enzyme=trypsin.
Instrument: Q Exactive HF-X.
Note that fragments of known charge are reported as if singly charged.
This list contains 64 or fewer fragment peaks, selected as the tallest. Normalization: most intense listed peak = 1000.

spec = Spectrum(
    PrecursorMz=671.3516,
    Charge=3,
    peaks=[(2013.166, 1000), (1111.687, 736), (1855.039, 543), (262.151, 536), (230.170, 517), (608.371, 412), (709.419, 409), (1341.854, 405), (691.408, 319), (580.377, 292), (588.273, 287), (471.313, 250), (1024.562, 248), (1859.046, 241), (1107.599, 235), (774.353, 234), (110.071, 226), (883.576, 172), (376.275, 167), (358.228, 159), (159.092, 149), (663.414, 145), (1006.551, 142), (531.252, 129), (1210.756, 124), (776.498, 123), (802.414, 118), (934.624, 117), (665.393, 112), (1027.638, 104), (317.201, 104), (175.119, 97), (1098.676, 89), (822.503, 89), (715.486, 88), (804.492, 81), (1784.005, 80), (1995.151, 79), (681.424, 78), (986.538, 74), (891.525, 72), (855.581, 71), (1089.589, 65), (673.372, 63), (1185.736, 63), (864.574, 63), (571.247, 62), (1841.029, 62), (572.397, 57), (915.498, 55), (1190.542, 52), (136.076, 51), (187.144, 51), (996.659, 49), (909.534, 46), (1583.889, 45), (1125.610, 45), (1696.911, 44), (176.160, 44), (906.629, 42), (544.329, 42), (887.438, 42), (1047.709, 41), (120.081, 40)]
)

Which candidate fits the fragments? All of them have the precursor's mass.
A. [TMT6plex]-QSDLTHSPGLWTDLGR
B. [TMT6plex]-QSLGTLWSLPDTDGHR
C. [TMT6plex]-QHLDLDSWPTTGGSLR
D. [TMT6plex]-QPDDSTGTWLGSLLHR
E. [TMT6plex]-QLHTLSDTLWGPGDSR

Answer E: [TMT6plex]-QLHTLSDTLWGPGDSR. Matched b and y ions per candidate: 3 for A, 2 for B, 3 for C, 2 for D and 15 for E.

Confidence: 0.99
Explained peaks: 175.119 -> y1 | 262.151 -> y2 | 531.252 -> y5 | 588.273 -> y6 | 774.353 -> y7 | 887.438 -> y8 | 1190.542 -> y11 | 358.228 -> b1 | 471.313 -> b2 | 608.371 -> b3 | 709.419 -> b4 | 822.503 -> b5 | 909.534 -> b6 | 1024.562 -> b7 | 1125.610 -> b8 | 571.247 -> y6-17 | 691.408 -> b4-18 | 804.492 -> b5-18 | 891.525 -> b6-18 | 1006.551 -> b7-18 | 1107.599 -> b8-18 | 580.377 -> a3 | 681.424 -> a4 | 110.071 -> H immonium | 159.092 -> W immonium | 230.170 -> cleaved tag